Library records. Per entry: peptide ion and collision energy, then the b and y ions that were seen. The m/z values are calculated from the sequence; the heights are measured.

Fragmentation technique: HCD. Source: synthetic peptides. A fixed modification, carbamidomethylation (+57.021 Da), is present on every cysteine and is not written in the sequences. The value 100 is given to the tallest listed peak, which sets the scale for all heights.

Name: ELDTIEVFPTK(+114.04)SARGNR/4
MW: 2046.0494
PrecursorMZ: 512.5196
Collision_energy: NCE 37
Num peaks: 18
175.119 6 y(1)
243.134 10 b(2)
330.680 2 y(6)(2+)
346.183 3 y(3)
358.161 2 b(3)
367.535 13 y(9)(3+)
416.558 1 y(10)(3+)
451.749 6 y(7)(2+)
459.209 6 b(4)
502.273 14 y(8)(2+)
550.800 100 y(9)(2+)
572.293 2 b(5)
624.334 34 y(10)(2+)
660.354 1 y(6)
673.868 18 y(11)(2+)
701.335 3 b(6)
738.389 23 y(12)(2+)
794.931 3 y(13)(2+)

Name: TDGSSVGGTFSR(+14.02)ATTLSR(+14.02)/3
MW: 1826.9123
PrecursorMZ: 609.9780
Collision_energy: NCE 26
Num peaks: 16
189.135 1 y(1)
217.082 17 b(2)
274.103 5 b(3)
361.135 4 b(4)
448.167 2 b(5)
460.270 2 y(8)(2+)
533.804 2 y(9)(2+)
547.236 2 b(6)
584.328 3 y(10)(2+)
612.838 15 y(11)(2+)
641.349 100 y(12)(2+)
690.883 30 y(13)(2+)
734.399 43 y(14)(2+)
777.915 14 y(15)(2+)
806.426 66 y(16)(2+)
863.940 9 y(17)(2+)

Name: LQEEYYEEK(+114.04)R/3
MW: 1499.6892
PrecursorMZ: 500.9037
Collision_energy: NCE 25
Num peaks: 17
175.119 13 y(1)
242.150 47 b(2)
338.175 6 y(4)(2+)
371.193 8 b(3)
417.257 29 y(2)
419.706 20 y(5)(2+)
501.238 56 y(6)(2+)
546.299 76 y(3)
565.759 6 y(7)(2+)
630.281 43 y(8)(2+)
663.298 44 b(5)
675.342 100 y(4)
694.310 38 y(9)(2+)
826.362 10 b(6)
838.405 37 y(5)
1001.469 17 y(6)
1130.511 4 y(7)

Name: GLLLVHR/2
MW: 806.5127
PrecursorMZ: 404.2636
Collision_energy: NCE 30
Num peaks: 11
171.113 24 b(2)
175.119 26 y(1)
262.669 8 y(4)(2+)
284.197 27 b(3)
312.178 26 y(2)
319.211 17 y(5)(2+)
375.753 2 y(6)(2+)
397.281 2 b(4)
411.246 76 y(3)
524.330 100 y(4)
637.414 70 y(5)

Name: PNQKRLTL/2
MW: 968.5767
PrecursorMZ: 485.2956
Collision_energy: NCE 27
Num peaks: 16
132.102 8 y(1)
212.103 57 b(2)
233.150 14 y(2)
312.682 3 b(5)(2+)
340.162 22 b(3)
369.224 12 b(6)(2+)
379.748 8 y(6)(2+)
419.748 83 b(7)(2+)
436.769 100 y(7)(2+)
502.335 23 y(4)
624.358 9 b(5)
630.430 50 y(5)
737.442 9 b(6)
758.488 100 y(6)
838.489 8 b(7)
872.531 88 y(7)

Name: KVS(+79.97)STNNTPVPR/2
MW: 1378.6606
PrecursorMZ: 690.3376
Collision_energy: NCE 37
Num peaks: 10
175.119 45 y(1)
228.171 58 b(2)
272.172 52 y(2)
468.293 73 y(4)
569.341 33 y(5)
683.383 28 y(6)
797.426 44 y(7)
898.474 47 y(8)
985.506 100 y(9)
1152.505 22 y(10)